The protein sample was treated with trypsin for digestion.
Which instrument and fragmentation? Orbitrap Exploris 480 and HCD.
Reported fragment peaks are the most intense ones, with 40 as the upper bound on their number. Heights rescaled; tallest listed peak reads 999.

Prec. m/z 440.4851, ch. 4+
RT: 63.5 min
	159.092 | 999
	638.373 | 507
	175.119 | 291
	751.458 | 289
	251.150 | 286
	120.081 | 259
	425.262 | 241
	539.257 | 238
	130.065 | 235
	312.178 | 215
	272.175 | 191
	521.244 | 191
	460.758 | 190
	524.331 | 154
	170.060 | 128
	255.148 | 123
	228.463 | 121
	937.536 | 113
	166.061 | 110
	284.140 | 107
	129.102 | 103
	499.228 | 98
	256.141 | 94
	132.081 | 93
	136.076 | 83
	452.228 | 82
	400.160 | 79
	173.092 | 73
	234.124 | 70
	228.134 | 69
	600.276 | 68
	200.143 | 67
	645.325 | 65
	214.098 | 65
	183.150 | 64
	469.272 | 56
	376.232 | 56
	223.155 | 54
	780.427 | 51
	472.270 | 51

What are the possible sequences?
- IHSNSPWWLNVIHR (99%)

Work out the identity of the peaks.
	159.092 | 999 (Imm-W)
	638.373 | 507 (y5)
	175.119 | 291 (y1)
	751.458 | 289 (y6)
	251.150 | 286 (b2)
	120.081 | 259 (n/a)
	425.262 | 241 (y3)
	539.257 | 238 (b5)
	130.065 | 235 (n/a)
	312.178 | 215 (y2)
	272.175 | 191 (n/a)
	521.244 | 191 (b5-H2O)
	460.758 | 190 (y7-NH3^2)
	524.331 | 154 (y4)
	170.060 | 128 (n/a)
	255.148 | 123 (n/a)
	228.463 | 121 (n/a)
	937.536 | 113 (y7)
	166.061 | 110 (n/a)
	284.140 | 107 (internal PW)
	129.102 | 103 (n/a)
	499.228 | 98 (n/a)
	256.141 | 94 (n/a)
	132.081 | 93 (n/a)
	136.076 | 83 (n/a)
	452.228 | 82 (b4)
	400.160 | 79 (n/a)
	173.092 | 73 (n/a)
	234.124 | 70 (n/a)
	228.134 | 69 (internal LN)
	600.276 | 68 (n/a)
	200.143 | 67 (n/a)
	645.325 | 65 (n/a)
	214.098 | 65 (n/a)
	183.150 | 64 (n/a)
	469.272 | 56 (y7^2)
	376.232 | 56 (y6^2)
	223.155 | 54 (a2)
	780.427 | 51 (n/a)
	472.270 | 51 (n/a)

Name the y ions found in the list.
y1, y2, y3, y4, y5, y6 and y7.

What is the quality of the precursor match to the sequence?
Theoretical m/z = 440.4851, thus error = -0.1 ppm.